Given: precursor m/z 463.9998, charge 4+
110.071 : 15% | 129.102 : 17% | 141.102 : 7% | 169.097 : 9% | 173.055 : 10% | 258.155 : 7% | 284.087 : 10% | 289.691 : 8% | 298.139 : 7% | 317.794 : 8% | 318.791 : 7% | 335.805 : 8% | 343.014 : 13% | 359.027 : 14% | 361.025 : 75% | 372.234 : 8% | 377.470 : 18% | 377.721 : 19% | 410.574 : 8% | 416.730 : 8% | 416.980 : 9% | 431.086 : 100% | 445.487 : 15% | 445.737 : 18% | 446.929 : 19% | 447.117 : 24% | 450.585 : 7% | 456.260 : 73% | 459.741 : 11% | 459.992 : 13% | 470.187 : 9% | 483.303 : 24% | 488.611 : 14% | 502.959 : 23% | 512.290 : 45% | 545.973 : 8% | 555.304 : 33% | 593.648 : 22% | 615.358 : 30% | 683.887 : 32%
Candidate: RTPKIQVYSRHPAENG (confidence 90%)
Molecular formula: C80H129N27O24
Monoisotopic mass: 1851.9704 Da
Precursor error: -0.2 ppm
Bond coverage: 7 of 15
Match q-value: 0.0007
Protein match: Beta-2-microglobulin (B2M, P61769)
Organism: Homo sapiens
Measured neutral mass: 1851.970 Da
Assigned peaks:
- 110.071: imm. H
- 173.055: y2-NH3
- 258.155: b2
- 289.691: b5-H2O^2
- 298.139: internal-PAE
- 410.574: b10^3
- 456.260: b11^3
- 459.741: precursor-NH3^4
- 459.992: precursor-NH3^4 iso1
- 470.187: y5-NH3
- 483.303: b4
- 488.611: b12^3
- 512.290: b13^3
- 555.304: b14^3
- 615.358: b10^2
- 683.887: b11^2

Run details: Species: Homo sapiens. Sample details: material: tumor tissue; clinical group: clear cell renal cell carcinoma; extract: HLA class II peptides (Tü39 and L243 immunoprecipitation). No digest: the peptides were measured without adding a protease. Acquired on LTQ Orbitrap with HCD.